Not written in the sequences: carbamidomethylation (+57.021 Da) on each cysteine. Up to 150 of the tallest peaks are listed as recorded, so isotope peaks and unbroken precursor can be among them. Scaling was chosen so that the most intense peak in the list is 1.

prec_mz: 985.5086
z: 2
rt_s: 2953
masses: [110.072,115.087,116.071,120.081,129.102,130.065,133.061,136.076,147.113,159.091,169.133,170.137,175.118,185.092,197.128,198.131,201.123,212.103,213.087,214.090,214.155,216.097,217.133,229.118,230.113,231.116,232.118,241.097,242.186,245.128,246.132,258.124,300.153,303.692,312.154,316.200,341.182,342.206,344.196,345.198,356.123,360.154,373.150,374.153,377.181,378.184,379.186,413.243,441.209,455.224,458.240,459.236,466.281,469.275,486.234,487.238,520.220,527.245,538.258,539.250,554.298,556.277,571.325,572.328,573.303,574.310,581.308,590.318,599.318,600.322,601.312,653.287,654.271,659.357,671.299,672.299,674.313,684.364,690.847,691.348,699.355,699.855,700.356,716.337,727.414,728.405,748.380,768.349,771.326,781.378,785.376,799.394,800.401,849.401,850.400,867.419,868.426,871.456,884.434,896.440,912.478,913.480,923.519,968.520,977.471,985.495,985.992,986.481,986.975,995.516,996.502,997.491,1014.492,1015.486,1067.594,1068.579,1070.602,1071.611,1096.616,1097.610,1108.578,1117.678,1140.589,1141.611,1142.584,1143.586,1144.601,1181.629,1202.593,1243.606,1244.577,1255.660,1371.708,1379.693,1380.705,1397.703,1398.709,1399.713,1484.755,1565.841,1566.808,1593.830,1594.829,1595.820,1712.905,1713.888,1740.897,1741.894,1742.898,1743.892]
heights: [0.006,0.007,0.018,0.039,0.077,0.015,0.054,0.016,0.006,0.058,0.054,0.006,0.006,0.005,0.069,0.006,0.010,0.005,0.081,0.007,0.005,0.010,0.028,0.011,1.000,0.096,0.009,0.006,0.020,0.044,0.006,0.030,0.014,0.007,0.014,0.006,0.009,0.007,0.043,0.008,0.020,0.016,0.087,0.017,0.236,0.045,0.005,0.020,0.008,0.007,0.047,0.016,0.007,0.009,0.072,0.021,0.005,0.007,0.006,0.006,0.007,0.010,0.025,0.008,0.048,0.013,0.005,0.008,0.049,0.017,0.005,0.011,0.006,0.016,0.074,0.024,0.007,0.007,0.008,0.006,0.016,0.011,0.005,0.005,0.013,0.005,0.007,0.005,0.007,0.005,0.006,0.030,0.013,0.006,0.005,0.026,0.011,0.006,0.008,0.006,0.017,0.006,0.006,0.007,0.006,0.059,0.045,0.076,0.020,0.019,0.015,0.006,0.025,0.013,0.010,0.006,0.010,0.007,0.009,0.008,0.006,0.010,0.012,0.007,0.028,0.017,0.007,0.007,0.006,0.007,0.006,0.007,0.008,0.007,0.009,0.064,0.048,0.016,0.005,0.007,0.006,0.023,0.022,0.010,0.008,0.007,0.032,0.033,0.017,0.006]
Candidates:
- WADIIKPGSVNTDPVFPN - high, 99%
Formula: C91H136N22O27
Theoretical neutral mass: 1968.9945 Da
Precursor error: +4.1 ppm
Cleavage: one end was not made by the enzyme
Interpreted peaks: [(230.113, "y2"), (377.181, "y3"), (231.116, "y2 iso1"), (373.150, "b3"), (213.087, "y2-NH3"), (671.299, "y6-NH3"), (486.234, "b4"), (197.128, "int(PV)"), (1397.703, "b13"), (159.091, "imm W"), (169.133, "int(PV-CO)"), (133.061, "y1"), (599.318, "b5"), (573.303, "y5"), (1398.709, "b13 iso1"), (458.240, "y4-H2O"), (378.184, "y3 iso1"), (245.128, "int(FP)"), (344.196, "int(PVF)"), (120.081, "imm F"), (1741.894, "b16 iso1"), (1740.897, "b16"), (258.124, "b2"), (217.133, "int(FP-CO)"), (571.325, "a5"), (672.299, "y6-NH3 iso1"), (1593.830, "b15"), (1594.829, "b15 iso1"), (487.238, "b4 iso1"), (242.186, "int(IK)"), (413.243, "int(ADII)"), (1742.898, "b16 iso2"), (374.153, "b3 iso1"), (600.322, "b5 iso1"), (699.355, "b13^2+"), (360.154, "y3-NH3"), (1399.713, "b13 iso2"), (300.153, "int(ADI)"), (312.154, "int(DPV)"), (727.414, "b6"), (574.310, "y5 iso1"), (699.855, "b13^2+ iso1"), (229.118, "int(DI)"), (556.277, "y5-NH3"), (201.123, "int(DI-CO)"), (1067.594, "b10"), (1595.820, "b15 iso2"), (216.097, "int(NT)"), (232.118, "y2 iso2"), (1380.705, "b13-H2O iso1"), (341.182, "int(PGSV)"), (572.328, "a5 iso1"), (1712.905, "a16"), (345.198, "int(PVF) iso1"), (690.847, "b13-NH3^2+"), (968.520, "b9"), (1565.841, "a15"), (214.090, "y2-NH3 iso1"), (1243.606, "y12"), (455.224, "int(PGSVN)"), (1181.629, "b11"), (1379.693, "b13-H2O"), (198.131, "int(PV) iso1"), (691.348, "b13-NH3^2+ iso1"), (1743.892, "b16 iso3"), (246.132, "int(FP) iso1"), (170.137, "int(PV-CO) iso1"), (700.356, "b13^2+ iso2"), (581.308, "b5-H2O"), (379.186, "y3 iso2"), (212.103, "y2-H2O")]

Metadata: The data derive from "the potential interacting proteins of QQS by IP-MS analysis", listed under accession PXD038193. In terms of species, the sample is from Arabidopsis thaliana. Recorded for this sample: material: anthers; time: flower stage 12-15; genotype: QQS overexpression (35S:QQS-Flag); extract: anti-FLAG immunoprecipitation. The enzyme used for digestion was trypsin. Tandem mass spectra were obtained on LTQ by means of HCD fragmentation.